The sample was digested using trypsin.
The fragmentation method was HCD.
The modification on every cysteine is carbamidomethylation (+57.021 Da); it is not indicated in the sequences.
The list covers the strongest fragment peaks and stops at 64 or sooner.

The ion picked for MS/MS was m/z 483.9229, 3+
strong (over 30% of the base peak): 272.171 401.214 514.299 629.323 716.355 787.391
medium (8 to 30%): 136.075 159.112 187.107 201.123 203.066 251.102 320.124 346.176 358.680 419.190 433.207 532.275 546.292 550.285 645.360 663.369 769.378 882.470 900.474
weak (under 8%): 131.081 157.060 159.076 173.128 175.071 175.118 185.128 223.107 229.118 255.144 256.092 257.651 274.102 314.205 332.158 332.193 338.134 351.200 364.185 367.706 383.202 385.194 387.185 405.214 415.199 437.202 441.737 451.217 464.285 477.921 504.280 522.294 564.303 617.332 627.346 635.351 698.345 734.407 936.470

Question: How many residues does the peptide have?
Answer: The peptide is 13 residues long.

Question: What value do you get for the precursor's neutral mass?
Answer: 1448.747 Da, calculated as (m/z − 1.00728) × 3.

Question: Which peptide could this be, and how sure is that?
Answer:
1. VSYSILASDLEPR (0.99)

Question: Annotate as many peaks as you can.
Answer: 131.081 (int AS-28); 136.075 (Imm-Y); 159.076 (int AS); 159.112 (a2); 173.128 (int SI-28); 175.071 (int SD-28); 175.118 (y1); 185.128 (int LA); 187.107 (b2); 201.123 (int SI); 203.066 (int SD); 223.107 (int SY-28); 229.118 (int DL); 251.102 (int SY); 255.144 (y2-17); 256.092 (int ASD-18); 257.651 (y4^2); 272.171 (y2); 274.102 (int ASD); 314.205 (int SIL); 320.124 (int SYS-18); 332.158 (b3-18); 338.134 (int SYS); 346.176 (int YSI-18); 358.680 (y6^2); 364.185 (int YSI); 383.202 (y3-18); 385.194 (y7-18^2); 387.185 (int LASD); 401.214 (y3); 419.190 (b4-18); 437.202 (b4); 441.737 (y8-18^2); 451.217 (int SYSI); 477.921 (precursor-18^3); 514.299 (y4); 522.294 (a5); 532.275 (b5-18); 550.285 (b5); 629.323 (y5); 645.360 (b6-18); 663.369 (b6); 698.345 (y6-18); 716.355 (y6); 734.407 (b7); 769.378 (y7-18); 787.391 (y7); 882.470 (y8-18); 900.474 (y8); 936.470 (b9)